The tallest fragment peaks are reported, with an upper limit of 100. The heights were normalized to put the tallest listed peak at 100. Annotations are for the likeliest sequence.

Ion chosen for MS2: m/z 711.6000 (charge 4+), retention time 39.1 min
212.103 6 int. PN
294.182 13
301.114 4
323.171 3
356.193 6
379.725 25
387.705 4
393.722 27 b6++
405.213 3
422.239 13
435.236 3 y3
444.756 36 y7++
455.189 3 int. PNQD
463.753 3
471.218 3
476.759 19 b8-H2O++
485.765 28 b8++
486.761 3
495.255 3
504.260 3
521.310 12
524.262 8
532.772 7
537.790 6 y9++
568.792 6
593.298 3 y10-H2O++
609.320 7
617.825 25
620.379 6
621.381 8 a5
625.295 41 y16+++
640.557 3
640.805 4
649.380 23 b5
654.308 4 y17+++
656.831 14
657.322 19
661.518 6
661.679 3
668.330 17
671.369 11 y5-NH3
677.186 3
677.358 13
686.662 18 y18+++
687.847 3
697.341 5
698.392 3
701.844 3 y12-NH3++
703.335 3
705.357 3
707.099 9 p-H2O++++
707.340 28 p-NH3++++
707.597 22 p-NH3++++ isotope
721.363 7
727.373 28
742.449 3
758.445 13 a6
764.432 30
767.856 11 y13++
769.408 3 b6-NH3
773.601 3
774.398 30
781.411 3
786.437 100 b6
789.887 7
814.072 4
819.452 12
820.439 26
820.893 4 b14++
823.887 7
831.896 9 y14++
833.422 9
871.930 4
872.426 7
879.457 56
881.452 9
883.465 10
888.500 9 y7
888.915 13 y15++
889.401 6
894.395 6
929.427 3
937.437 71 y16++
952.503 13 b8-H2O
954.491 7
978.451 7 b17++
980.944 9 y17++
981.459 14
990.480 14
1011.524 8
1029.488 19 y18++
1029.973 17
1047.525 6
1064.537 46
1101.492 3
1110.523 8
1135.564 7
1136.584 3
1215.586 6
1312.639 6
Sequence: HRELLHPSPNQDSEEADSIPRPYR 90%
Mass error: -1.3 ppm | Matched intensity: 46% | Bonds covered: 11 of 23 | From protein: Zinc finger protein 646 (ZNF646, O15015) | Species: Homo sapiens | Order taken from the database: H1-L5, D12-E14, A16-D17, S18-R21, P22-R24

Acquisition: Species sampled: Homo sapiens. Sample conditions: strain: U2OS; treatment: hydroxyurea; time: 2 h; extract: His10-SUMO-2 conjugate purification (denaturing). The digestion used trypsin. Fragmentation = HCD.